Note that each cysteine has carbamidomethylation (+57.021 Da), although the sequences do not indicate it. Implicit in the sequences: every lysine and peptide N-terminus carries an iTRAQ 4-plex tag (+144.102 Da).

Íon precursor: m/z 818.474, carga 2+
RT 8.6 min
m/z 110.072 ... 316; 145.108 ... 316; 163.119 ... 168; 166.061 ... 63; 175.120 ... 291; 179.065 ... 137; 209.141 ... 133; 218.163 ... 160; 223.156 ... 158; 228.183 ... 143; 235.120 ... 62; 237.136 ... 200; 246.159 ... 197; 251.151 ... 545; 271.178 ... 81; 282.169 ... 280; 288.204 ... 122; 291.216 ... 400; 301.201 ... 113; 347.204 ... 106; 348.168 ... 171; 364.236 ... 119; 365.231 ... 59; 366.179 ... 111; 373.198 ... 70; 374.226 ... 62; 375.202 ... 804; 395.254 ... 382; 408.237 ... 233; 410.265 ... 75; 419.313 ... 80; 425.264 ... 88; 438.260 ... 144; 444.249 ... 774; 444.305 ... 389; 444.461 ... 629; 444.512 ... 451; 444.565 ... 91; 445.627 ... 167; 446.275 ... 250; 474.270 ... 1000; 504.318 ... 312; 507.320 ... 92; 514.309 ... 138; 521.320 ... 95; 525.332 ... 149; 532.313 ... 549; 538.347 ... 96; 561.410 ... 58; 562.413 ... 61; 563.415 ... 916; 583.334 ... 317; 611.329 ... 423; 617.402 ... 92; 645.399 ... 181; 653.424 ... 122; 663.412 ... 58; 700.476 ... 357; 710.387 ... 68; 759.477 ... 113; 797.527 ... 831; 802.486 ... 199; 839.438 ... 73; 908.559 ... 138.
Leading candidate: TEVHVEPHKK
How sure: 0.90
Modified residues: only the fixed ones
Formula: C65[13C]9H122N19[15N]3O19
Source protein: Ubiquitin-associated and SH3 domain-containing protein B (UBASH3B, Q8TF42)
Position in protein: 200-209
Observed mass: 1634.933 Da
Order not fixed by the main ion series: V5-E6
Peaks accounted for: 110.072 immonium H; 145.108 cleaved tag; 209.141 internal-VH-CO; 218.163 a1+; 235.120 internal-PH; 237.136 internal-VH; 246.159 b1+; 291.216 y1+; 347.204 a2+; 348.168 internal-EVH-H2O; 366.179 internal-EVH; 375.202 b2+; 410.265 internal-HK; 446.275 a3+; 474.270 b3+; 504.318 y6-H2O++; 507.320 internal-PHK; 563.415 y2+; 583.334 a4+; 611.329 b4+; 700.476 y3+; 797.527 y4+; 839.438 b6+; 908.559 y5-H2O+

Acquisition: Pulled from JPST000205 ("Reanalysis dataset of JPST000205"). The biological material was derived from Homo sapiens. Sample conditions: strain: HCT116; material: cells; health: colorectal cancer; itraq mix: metastatic clone (116, 117) vs non-metastatic parent clone (114, 115). Digestion of the proteins employed trypsin. The peptides were measured on LTQ Orbitrap Velos.